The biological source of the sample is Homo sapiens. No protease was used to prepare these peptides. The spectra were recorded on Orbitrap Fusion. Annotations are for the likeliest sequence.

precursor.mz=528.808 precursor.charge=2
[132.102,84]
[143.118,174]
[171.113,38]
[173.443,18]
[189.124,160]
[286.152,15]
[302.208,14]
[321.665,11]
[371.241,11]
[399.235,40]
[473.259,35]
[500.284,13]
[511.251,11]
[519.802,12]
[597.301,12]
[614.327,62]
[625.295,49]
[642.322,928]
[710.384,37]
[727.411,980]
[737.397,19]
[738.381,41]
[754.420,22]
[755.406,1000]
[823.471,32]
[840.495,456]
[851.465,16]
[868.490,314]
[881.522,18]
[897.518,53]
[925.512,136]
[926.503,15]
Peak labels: 132.102 y1 | 171.113 y2-H2O | 189.124 y2 | 286.152 b2 | 302.208 y3 | 321.665 b5 2+ | 371.241 a3 | 399.235 b3 | 511.251 b4-NH3 | 519.802 parent-H2O 2+ | 614.327 a5 | 625.295 b5-NH3 | 642.322 b5 | 727.411 a6 | 737.397 b6-H2O | 738.381 b6-NH3 | 755.406 b6 | 840.495 a7 | 851.465 b7-NH3 | 868.490 b7 | 897.518 a8 | 925.512 b8
Sequence: RELENLIGI
Est. probability: 99%
Mods: none | Explained intensity: 92% | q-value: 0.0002 | Organism: Homo sapiens | Measured neutral mass: 1055.601 Da | Order not fixed by the main ion series: R1-E2, E4-N5